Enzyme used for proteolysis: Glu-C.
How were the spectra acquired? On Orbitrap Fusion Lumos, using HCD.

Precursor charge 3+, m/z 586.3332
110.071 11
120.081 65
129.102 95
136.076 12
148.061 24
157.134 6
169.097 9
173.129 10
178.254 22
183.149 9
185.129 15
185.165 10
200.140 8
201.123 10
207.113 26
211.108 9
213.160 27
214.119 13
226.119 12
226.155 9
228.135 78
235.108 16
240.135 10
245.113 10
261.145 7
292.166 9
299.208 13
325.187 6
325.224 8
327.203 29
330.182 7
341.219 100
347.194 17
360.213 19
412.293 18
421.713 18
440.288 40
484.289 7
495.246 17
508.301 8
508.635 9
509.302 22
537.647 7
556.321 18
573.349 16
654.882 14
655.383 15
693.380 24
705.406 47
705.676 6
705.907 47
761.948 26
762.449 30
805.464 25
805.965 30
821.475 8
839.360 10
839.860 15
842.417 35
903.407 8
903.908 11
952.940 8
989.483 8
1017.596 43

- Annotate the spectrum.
  y6 (556.321), y7 (693.380), y7 2+ (347.194), y8 (821.475), y10 (1017.596), y10 2+ (509.302), y11 2+ (573.349), y12 2+ (654.882), y13 2+ (705.406), y14 2+ (761.948), y14 3+ (508.301), y15 2+ (805.464), b2 (235.108), y3-H2O (228.135), y4-H2O (325.187), b3-H2O (330.182), a2 (207.113), int KPV (325.224), H immonium (110.071), F immonium (120.081), Y immonium (136.076), y14 3+ isotope (508.635), y12 2+ isotope (655.383), y13 2+ isotope (705.907), y14 2+ isotope (762.449), y15 2+ isotope (805.965)

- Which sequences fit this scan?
  FSITYKPVKHGRPGIG - 99%